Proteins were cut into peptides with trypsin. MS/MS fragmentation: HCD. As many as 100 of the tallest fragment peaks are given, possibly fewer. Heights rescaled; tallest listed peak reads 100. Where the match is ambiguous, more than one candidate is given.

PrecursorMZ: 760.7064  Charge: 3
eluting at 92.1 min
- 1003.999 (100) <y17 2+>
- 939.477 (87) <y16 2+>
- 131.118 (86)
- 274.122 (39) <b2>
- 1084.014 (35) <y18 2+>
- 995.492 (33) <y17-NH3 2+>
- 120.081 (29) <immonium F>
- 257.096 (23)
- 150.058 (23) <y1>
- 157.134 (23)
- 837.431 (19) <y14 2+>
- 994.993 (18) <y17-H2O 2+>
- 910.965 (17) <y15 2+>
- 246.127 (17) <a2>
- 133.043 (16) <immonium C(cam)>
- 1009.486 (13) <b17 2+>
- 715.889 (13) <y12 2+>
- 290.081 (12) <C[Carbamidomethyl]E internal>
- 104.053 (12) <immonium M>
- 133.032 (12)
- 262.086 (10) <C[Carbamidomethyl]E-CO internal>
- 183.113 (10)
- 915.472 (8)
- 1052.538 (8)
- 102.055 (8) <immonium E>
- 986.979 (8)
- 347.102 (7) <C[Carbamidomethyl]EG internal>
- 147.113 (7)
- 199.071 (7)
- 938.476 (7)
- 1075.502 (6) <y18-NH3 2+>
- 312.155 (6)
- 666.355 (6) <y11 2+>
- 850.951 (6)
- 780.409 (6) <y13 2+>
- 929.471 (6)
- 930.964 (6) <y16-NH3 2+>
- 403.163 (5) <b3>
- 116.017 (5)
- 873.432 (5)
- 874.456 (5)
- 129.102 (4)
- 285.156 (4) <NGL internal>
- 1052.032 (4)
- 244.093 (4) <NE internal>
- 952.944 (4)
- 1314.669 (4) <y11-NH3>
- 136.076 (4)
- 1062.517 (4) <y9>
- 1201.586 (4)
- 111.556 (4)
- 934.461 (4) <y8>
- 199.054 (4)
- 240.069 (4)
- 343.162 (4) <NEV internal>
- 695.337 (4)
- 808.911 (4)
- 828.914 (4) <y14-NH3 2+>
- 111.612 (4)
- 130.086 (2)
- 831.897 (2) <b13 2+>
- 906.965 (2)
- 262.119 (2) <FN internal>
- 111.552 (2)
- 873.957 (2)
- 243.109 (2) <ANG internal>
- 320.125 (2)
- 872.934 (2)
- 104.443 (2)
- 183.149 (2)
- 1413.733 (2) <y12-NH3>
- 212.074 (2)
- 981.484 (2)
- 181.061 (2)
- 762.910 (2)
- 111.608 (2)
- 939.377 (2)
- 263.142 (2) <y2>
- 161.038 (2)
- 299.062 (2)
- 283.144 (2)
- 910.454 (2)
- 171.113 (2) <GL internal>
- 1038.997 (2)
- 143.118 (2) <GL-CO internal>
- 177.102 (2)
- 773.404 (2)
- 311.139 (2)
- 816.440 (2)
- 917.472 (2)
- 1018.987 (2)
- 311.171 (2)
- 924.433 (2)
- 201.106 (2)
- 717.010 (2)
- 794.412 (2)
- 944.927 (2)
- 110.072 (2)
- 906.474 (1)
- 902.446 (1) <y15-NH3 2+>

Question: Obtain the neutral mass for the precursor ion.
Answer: Mass (neutral) 2279.097 Da, computed as (m/z − 1.00728) × 3.

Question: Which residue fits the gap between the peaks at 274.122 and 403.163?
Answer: Gap of 129.041 observed, consistent with residue mass 129.043 for glutamate (E).

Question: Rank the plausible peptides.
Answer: LC[Carbamidomethyl]EGFNEVLRQC[Carbamidomethyl]RIANGLM
How sure: 99%

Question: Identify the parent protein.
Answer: Coiled-coil-helix-coiled-coil-helix domain-containing protein 2 (Chchd2, Q9D1L0), residues 135 to 153.

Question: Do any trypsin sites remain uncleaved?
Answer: The enzyme failed to cut after R10 and R13, giving a count of 2.

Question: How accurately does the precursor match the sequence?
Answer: Theoretical m/z = 760.7064, thus error = 0.0 ppm.